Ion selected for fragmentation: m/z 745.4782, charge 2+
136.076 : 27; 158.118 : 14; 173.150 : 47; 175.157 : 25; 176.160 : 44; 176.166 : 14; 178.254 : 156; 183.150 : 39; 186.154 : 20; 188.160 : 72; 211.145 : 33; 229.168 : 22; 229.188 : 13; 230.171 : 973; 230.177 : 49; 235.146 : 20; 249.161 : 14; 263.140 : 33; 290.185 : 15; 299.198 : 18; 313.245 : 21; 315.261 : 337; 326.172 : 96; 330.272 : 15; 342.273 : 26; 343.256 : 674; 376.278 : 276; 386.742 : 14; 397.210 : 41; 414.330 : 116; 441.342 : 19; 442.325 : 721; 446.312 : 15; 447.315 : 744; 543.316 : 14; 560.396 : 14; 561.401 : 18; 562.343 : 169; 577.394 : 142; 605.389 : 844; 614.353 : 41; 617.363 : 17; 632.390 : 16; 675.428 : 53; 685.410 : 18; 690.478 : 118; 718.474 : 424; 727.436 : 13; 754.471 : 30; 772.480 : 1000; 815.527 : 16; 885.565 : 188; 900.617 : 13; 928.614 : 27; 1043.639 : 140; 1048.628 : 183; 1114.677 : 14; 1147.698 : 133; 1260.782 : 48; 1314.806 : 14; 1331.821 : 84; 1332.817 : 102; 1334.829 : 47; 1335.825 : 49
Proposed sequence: (tmt)-LVYLPIDAK(tmt)
Estimated probability: 0.99
Mods: a TMT 6/10/11-plex tag on the N-terminus and a TMT 6/10/11-plex tag on K9
Theoretical neutral mass: 1488.9321 Da
Bonds covered: 8 of 8
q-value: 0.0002
Protein: Recombinase RmuC (Dhaf_3231, B8G1J7)
Protein positions: 261-269
Taxon: Desulfitobacterium hafniense
Residues whose order the peaks leave open: none
Explained peaks: immonium Y = 136.076 | int LP-CO = 183.150 | int LP = 211.145 | tag ion = 230.171 | int VY-CO = 235.146 | int VY = 263.140 | a1 = 315.261 | int PID = 326.172 | b1 = 343.256 | y1 = 376.278 | y5++ = 386.742 | int PIDA = 397.210 | a2 = 414.330 | b2 = 442.325 | y2 = 447.315 | y3 = 562.343 | a3 = 577.394 | b3 = 605.389 | y4 = 675.428 | a4 = 690.478 | b4 = 718.474 | y5-H2O = 754.471 | y5 = 772.480 | b5 = 815.527 | y6 = 885.565 | a6 = 900.617 | b6 = 928.614 | b7 = 1043.639 | y7 = 1048.628 | b8 = 1114.677 | y8 = 1147.698

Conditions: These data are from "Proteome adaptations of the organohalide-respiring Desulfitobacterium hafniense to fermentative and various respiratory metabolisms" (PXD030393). The biological material was derived from Desulfitobacterium hafniense DCB-2. Conditions of this sample: strain: DCB-2; material: cells; extract: OFF-Gel peptide fraction; fraction: 07. enzyme=trypsin. Acquisition details: instrument Orbitrap Fusion Lumos, fragmentation HCD.